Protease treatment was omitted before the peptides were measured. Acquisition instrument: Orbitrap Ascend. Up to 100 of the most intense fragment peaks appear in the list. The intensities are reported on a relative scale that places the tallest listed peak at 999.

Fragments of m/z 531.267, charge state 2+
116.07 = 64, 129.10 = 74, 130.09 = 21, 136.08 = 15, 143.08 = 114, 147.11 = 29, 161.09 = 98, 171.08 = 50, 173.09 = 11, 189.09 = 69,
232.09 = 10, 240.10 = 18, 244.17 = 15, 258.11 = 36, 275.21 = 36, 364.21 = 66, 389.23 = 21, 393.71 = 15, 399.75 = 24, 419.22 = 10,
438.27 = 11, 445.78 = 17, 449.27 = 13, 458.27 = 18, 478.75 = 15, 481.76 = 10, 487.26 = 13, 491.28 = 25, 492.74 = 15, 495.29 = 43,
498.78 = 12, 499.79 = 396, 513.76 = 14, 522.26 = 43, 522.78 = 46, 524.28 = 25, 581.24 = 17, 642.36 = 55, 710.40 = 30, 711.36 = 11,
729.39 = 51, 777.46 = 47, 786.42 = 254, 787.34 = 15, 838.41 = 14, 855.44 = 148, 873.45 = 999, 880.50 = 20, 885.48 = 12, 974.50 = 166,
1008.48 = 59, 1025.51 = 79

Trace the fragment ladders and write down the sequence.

Precursor (2+) at m/z 531.267: neutral mass 1060.519 Da.

The y-ion series, read from the C-terminus, with a start of 19.018 (water plus a proton):
y1 147.11: +128.09 = K
y2 275.21: +128.10 = K
y3 438.27: +163.06 = Y
y4 495.29: +57.02 = G
y5 642.36: +147.07 = F
y6 729.39: +87.03 = S
y7 786.42: +57.03 = G
y8 873.45: +87.03 = S
y9 974.50: +101.05 = T
From the last y ion up to MH+: 87.03 = S

The peptide comes out as STSGSFGYKK, calculated mass 1060.519 Da.

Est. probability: 0.99
Annotated peaks: 873.45 (y8), 786.42 (y7), 974.50 (y9), 855.44 (y8-H2O), 161.09 (a2), 129.10 (y1-H2O), 189.09 (b2), 642.36 (y5), 729.39 (y6), 171.08 (b2-H2O), 495.29 (y4), 522.26 (prec-H2O²⁺), 258.11 (b3-H2O), 275.21 (y2), 147.11 (y1), 130.09 (y1-NH3), 478.75 (y9-H2O²⁺), 136.08 (imm(Y)), 393.71 (y7²⁺), 438.27 (y3), 232.09 (int. SGS)